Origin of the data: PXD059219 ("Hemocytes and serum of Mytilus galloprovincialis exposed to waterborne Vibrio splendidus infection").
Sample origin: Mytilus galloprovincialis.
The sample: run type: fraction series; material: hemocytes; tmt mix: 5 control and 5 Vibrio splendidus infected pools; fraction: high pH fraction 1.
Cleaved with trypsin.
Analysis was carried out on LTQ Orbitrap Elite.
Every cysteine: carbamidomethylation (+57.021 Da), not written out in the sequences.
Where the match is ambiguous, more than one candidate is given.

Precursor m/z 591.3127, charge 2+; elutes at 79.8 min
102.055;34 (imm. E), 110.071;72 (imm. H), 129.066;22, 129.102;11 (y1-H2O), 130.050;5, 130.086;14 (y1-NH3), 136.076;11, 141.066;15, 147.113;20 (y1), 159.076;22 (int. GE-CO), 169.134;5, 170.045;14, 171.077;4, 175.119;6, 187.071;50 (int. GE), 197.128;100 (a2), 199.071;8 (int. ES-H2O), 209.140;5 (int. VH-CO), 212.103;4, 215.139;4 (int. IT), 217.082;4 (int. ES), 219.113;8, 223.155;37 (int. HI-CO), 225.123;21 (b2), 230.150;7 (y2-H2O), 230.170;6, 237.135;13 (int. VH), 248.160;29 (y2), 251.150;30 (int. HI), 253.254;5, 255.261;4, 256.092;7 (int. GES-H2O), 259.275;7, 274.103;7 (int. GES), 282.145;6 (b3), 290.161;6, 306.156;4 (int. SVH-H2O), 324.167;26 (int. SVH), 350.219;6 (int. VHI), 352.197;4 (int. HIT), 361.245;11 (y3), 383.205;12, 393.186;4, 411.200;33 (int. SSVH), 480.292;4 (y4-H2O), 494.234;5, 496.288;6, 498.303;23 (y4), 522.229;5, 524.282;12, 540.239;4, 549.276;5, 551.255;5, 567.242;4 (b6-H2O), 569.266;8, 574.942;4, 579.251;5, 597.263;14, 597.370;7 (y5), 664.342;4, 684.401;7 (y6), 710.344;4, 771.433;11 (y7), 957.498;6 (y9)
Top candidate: [-17.0265]-QIGESSVHITK, 99%
Mods: cyclisation to pyroglutamate on the N-terminus | Precursor mass error: +1.7 ppm | Share of listed intensity explained: 75% | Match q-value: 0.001 | From protein: Thyroglobulin type-1 domain-containing protein (MGAL_10B089008, A0A8B6C4T2) | Taxon: Mytilus galloprovincialis | Precursor neutral mass: 1180.611 Da | Order not fixed by the main ion series: Q1-I2